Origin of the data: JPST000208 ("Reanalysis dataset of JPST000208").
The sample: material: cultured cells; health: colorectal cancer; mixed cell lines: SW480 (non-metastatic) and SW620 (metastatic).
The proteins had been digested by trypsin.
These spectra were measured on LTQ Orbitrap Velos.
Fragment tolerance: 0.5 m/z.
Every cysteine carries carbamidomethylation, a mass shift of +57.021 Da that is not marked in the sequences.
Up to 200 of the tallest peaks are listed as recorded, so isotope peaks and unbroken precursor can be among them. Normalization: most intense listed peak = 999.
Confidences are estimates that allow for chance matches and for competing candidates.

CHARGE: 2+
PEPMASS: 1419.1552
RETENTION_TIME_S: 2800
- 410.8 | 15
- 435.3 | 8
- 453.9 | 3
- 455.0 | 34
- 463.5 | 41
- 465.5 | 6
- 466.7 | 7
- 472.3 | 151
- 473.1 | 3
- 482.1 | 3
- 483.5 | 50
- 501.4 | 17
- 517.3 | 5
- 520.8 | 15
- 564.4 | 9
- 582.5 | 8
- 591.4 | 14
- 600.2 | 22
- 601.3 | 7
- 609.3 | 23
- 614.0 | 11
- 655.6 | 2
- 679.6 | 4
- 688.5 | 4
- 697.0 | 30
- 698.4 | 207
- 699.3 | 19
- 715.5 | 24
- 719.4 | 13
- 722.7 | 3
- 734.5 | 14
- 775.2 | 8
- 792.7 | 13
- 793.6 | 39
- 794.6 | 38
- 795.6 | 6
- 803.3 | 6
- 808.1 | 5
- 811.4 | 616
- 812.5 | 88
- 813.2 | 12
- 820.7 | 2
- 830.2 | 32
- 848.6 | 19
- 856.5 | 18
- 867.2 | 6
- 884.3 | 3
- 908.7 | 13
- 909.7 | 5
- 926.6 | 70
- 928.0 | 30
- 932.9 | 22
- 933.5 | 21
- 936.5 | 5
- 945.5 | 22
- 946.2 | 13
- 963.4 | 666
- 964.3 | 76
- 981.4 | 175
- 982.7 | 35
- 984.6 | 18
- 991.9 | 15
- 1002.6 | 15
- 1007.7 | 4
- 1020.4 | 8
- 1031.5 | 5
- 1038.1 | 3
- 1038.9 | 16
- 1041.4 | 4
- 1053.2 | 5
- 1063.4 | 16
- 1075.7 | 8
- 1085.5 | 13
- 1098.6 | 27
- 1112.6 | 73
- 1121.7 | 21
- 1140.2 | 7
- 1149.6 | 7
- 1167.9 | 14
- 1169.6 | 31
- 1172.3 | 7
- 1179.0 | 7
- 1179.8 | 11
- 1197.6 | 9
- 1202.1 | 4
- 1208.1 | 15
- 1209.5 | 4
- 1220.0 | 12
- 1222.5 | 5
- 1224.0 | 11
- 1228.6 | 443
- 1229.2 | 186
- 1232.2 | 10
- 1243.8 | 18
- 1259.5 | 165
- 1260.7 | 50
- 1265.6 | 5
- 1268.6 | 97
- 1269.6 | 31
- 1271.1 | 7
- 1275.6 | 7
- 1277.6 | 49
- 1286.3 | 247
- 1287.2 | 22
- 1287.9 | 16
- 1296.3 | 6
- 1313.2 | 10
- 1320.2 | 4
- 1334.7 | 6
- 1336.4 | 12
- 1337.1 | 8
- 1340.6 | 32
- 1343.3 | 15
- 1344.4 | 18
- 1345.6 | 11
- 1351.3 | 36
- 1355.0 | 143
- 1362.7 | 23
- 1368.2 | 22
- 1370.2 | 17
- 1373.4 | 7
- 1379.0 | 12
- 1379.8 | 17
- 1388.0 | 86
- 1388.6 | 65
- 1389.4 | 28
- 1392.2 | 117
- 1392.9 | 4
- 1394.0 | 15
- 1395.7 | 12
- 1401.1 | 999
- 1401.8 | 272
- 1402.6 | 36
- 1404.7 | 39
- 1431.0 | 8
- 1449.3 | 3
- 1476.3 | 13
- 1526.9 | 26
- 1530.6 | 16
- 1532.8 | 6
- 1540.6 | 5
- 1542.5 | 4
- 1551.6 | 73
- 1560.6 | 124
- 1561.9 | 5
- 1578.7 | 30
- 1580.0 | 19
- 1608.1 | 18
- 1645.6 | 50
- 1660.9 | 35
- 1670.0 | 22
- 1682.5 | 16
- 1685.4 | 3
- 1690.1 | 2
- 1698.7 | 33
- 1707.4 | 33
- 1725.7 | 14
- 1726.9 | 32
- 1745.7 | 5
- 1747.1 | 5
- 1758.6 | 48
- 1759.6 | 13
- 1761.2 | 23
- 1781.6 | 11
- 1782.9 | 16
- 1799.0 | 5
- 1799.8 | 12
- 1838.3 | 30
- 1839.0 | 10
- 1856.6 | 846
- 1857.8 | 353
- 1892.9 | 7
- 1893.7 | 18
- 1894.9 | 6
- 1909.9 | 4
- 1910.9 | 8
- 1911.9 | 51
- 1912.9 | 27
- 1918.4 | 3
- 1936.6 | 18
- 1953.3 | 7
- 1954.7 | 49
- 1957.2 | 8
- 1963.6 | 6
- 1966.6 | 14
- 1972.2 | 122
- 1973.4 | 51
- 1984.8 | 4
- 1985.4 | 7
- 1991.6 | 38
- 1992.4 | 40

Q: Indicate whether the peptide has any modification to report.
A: No.

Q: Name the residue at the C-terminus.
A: Arginine [R].

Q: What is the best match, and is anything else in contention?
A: EHDVKKEDGTFYEFGEDIPEAPER - almost certain

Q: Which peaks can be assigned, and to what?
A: y4 at 472.3, y6 at 698.4, y7 at 811.4, y8 at 926.6, y10 at 1112.6, y11 at 1259.5, y12 at 1388.6, y13 at 1551.6, y14 at 1698.7, y16 at 1856.6, y21++ at 1228.6, y23++ at 1355.0, b5 at 609.3, b8 at 981.4, b13 at 1578.7, b16 at 1911.9, y17-NH3 at 1954.7, b8-H2O at 963.4, b11-H2O at 1268.6, b13-H2O at 1560.6, y22++ or b11 at 1286.3, y6 M+1 at 699.3, y7 M+1 at 812.5, y16 M+1 at 1857.8, b16 M+1 at 1912.9

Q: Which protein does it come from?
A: Asparagine--tRNA ligase, cytoplasmic (NARS1, O43776), residues 402 to 425.

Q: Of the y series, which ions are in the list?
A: y4, y6, y7, y8, y10, y11, y12, y13, y14, y16, y21 and y23.

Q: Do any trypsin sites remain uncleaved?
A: The enzyme failed to cut after K5 and K6, giving a count of 2.